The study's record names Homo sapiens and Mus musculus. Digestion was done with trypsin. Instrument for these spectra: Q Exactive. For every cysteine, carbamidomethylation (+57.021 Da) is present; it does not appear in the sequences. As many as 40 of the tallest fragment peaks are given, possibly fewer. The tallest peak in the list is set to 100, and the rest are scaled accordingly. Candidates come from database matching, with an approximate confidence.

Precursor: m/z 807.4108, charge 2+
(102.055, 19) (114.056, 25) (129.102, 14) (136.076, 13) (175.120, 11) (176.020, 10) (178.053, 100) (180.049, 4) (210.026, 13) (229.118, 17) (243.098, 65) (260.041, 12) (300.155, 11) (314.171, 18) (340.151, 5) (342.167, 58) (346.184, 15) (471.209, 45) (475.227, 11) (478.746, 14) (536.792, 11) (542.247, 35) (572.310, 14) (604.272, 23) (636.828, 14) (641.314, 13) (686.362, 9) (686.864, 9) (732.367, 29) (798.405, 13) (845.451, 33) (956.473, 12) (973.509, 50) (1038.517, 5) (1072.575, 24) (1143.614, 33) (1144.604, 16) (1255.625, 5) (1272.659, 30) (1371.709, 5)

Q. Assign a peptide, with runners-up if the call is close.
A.
1. [+42.0106]-AEVEAVQLKEEGNR (very high, 99%)

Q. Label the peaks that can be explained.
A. {"243.098": "b2", "342.167": "b3", "973.509": "y8", "471.209": "b4", "542.247": "b5", "845.451": "y7", "1143.614": "y10", "1272.659": "y11", "732.367": "y6", "114.056": "b1", "1072.575": "y9", "604.272": "y5", "102.055": "imm E", "314.171": "a3", "229.118": "internal-EV", "346.184": "y3", "572.310": "y10++", "636.828": "y11++", "478.746": "y8-NH3++", "641.314": "b6", "798.405": "parent-H2O++", "956.473": "y8-NH3", "536.792": "y9++", "175.120": "y1", "475.227": "y4", "300.155": "internal-VEA", "686.864": "y12++ iso1", "686.362": "y12++", "1255.625": "y11-NH3"}

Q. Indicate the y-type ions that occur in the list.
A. y1, y3, y4, y5, y6, y7, y8, y9, y10, y11 and y12.

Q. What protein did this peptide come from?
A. Protein unc-45 homolog B (UNC45B, Q8IWX7, Homo sapiens), residues 2 to 15.

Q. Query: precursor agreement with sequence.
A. Calc. m/z 807.4101, error +0.9 ppm.